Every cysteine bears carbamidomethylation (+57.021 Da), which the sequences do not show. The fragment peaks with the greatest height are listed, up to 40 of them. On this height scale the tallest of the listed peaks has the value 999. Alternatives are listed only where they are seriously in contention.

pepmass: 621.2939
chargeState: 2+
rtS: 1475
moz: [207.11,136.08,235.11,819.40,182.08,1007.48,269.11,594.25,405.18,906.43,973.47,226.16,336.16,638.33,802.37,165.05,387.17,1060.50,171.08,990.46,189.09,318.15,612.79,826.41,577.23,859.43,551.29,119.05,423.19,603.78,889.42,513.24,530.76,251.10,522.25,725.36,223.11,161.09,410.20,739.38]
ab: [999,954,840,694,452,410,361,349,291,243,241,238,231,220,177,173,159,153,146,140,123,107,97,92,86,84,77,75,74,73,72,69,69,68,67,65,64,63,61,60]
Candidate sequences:
1. YATSPKPNNSY: near certain
Modified residues: none; Mass error: +0.7 ppm; Backbone bonds with an ion: 7 of 10; Source protein: Protein FAM117B (FAM117B, Q6P1L5); Location: 454-464; Taxon: Homo sapiens
Fragment annotation:
m/z 136.08: imm(Y)
m/z 161.09: int(TS-28)
m/z 171.08: int(TS-18)
m/z 182.08: y1
m/z 189.09: int(TS)
m/z 207.11: a2
m/z 226.16: int(PK)
m/z 235.11: b2
m/z 251.10: y2-18
m/z 269.11: y2
m/z 318.15: b3-18
m/z 336.16: b3
m/z 405.18: b4-18
m/z 410.20: y7(2+)
m/z 423.19: b4
m/z 530.76: b10(2+)
m/z 551.29: int(PKPNN)
m/z 577.23: y5-17
m/z 594.25: y5
m/z 638.33: int(PKPNNS)
m/z 802.37: y7-17
m/z 819.40: y7
m/z 859.43: b8
m/z 906.43: y8
m/z 973.47: b9
m/z 990.46: y9-17
m/z 1007.48: y9
m/z 1060.50: b10

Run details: Taxon: Homo sapiens. Fragmentation technique: HCD.